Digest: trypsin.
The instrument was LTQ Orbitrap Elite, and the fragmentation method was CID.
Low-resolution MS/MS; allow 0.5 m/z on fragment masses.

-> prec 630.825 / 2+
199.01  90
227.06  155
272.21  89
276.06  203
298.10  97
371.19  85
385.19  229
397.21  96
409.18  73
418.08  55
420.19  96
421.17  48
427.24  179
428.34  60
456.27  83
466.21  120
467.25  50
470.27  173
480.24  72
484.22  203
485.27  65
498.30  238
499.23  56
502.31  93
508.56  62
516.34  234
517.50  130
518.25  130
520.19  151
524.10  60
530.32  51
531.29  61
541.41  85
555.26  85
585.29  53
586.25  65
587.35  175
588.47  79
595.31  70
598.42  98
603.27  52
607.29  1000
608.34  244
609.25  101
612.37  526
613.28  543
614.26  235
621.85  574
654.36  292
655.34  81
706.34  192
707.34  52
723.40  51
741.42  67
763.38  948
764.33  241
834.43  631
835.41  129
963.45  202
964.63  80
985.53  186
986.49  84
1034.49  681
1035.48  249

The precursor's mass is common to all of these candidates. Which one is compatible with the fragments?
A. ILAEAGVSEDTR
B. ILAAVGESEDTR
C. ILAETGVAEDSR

(A)

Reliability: 0.99
Assignments: b2 = 227.06 | y2 = 276.06 | b3 = 298.10 | b4 = 427.24 | b4 13C = 428.34 | a5 = 470.27 | b5-H2O = 480.24 | b5 = 498.30 | b5 13C = 499.23 | y4 = 520.19 | b6 = 555.26 | y5 = 607.29 | y5 13C = 608.34 | prec-H2O++ = 621.85 | b7 = 654.36 | b7 13C = 655.34 | y6 = 706.34 | y6 13C = 707.34 | b8-H2O = 723.40 | b8 = 741.42 | y7 = 763.38 | y7 13C = 764.33 | y8 = 834.43 | y8 13C = 835.41 | y9 = 963.45 | y9 13C = 964.63 | b10 = 985.53 | b10 13C = 986.49 | y10 = 1034.49 | y10 13C = 1035.48